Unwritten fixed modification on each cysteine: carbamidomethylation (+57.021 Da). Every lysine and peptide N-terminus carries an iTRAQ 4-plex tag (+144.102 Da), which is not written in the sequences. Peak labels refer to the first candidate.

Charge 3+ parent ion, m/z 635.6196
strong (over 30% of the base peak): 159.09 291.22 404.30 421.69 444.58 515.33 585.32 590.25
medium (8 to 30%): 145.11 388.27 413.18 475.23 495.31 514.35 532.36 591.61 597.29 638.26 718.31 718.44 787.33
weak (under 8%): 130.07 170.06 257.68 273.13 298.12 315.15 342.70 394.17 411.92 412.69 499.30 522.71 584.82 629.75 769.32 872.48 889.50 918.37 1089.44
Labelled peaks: 291.22 y1 +K, 404.30 y2 +I, 532.36 y3 +Q, 718.44 y4 +W, 889.50 y6 +GN, 475.23 b3 +SNE, 590.25 b4 +D, 718.31 b5 +Q, 514.35 y3-H2O, 515.33 y3-NH3, 872.48 y6-NH3, 787.33 b6-H3PO4, 918.37 b7-H3PO4, 1089.44 b9-H3PO4, 315.15 internal-WQ, 159.09 imm W, 145.11 intact tag
Sequence: SNEDQS[+79.9663]MGNWQIK [0.99]
Mods: phosphorylation on S6 | Molecular formula: C71[13C]6H122N21[15N]2O29PS | Monoisotopic mass: 1903.8379 Da | Mass error: -0.5 ppm | Explained intensity: 54% | Cleavages seen: 8 of 12 | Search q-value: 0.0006 | Protein: Prelamin-A/C (LMNA, P02545) | Protein positions: 458-470 | Taxon: Homo sapiens | Observed mass: 1903.837 Da

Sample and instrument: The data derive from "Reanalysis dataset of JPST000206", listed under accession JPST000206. This one is from Homo sapiens. Recorded for this sample: strain: HCT116; material: cells; extract: IMAC phosphopeptide enrichment; itraq mix: metastatic clone (116, 117) and non-metastatic parent clone (114, 115). Digestion was done with trypsin. These spectra were measured on LTQ Orbitrap Velos.